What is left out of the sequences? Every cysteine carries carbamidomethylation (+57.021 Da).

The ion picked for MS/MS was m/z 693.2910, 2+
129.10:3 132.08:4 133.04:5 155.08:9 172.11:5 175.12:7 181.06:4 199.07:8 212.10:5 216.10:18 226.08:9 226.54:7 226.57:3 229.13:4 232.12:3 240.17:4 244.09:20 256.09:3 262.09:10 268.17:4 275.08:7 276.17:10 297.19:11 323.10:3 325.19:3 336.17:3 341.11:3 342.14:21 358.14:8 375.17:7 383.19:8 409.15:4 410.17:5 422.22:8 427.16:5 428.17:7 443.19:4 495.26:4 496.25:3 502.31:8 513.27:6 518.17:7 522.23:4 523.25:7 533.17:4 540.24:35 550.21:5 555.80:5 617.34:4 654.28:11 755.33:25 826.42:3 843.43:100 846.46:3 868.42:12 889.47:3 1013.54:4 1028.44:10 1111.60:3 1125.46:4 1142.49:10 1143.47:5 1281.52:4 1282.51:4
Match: NENCITNPTHGE
Certainty: 0.99
Next best: nothing close
Modifications: only the fixed ones
Molecular formula: C54H84N18O23S
Theoretical neutral mass: 1384.5677 Da
Precursor mass error: -0.2 ppm
Matched intensity: 38%
Backbone bonds with an ion: 8 of 11
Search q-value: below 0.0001
Source protein: Aspartate carbamoyltransferase (Ferpe_0278, H9UA76)
Position in protein: 481-492
Organism: Fervidobacterium pennivorans
Cleavage: one end was not made by the enzyme
Stretches of unproven order: N1-E2, H10-E12
Annotated peaks: {"y5": 540.24, "y7": 755.33, "y3": 342.14, "b2": 244.09, "a2": 216.10, "y8": 868.42, "y6": 654.28, "y10": 1142.49, "y9": 1028.44, "b2-H2O": 226.08, "b3": 358.14, "b4": 518.17, "immonium C(cam)": 133.04, "y4": 443.19, "y5-H2O": 522.23, "y10-NH3": 1125.46, "b3-NH3": 341.11, "int PTH": 336.17}

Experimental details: The sample comes from Fervidobacterium pennivorans DSM 9078. Conditions of this sample: strain: DSM 9078; genome: CP003260. Digestion: trypsin. Mass spectrometer used: Orbitrap Exploris 480.